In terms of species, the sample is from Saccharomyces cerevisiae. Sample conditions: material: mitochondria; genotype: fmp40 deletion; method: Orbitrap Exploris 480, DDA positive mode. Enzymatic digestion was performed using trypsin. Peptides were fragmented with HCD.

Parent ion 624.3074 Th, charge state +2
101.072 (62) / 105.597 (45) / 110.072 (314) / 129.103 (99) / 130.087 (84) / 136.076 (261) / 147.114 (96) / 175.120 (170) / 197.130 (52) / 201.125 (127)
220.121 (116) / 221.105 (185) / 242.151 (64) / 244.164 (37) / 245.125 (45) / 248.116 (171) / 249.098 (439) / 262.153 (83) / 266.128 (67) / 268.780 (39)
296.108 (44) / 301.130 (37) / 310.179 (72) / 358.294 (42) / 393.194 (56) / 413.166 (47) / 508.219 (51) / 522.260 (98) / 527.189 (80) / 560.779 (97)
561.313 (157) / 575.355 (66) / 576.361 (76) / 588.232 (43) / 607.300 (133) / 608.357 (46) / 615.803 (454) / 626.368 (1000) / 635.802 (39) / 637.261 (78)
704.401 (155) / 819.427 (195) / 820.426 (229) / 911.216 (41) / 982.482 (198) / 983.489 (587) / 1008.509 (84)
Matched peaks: {"y1 +R": 175.12, "y2 +S": 262.15, "y5 +SLL": 575.36, "y6 +E": 704.40, "y7 +D": 819.43, "y8 +Y": 982.48, "b2 +QH": 266.13, "y2-NH3": 245.13, "b2-H2O": 248.12, "b2-NH3": 249.10, "b4-NH3": 527.19, "a1": 101.07, "prec-NH3²⁺": 615.80, "internal SL": 201.13, "internal HY": 301.13, "immonium H": 110.07, "immonium Y": 136.08}
Top hit: QHYDESLLSR
P(correct): 99%
Other possibilities: none found
Mods: none
Chemical formula: C53H82N16O19
Error: +4.8 ppm
Cleavages seen: 6 of 9
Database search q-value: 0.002
Source protein: Small ribosomal subunit protein uS5m (MRPS5, P33759)
Location: 14-23
Protein's organism: Saccharomyces cerevisiae
Neutral mass: 1246.600 Da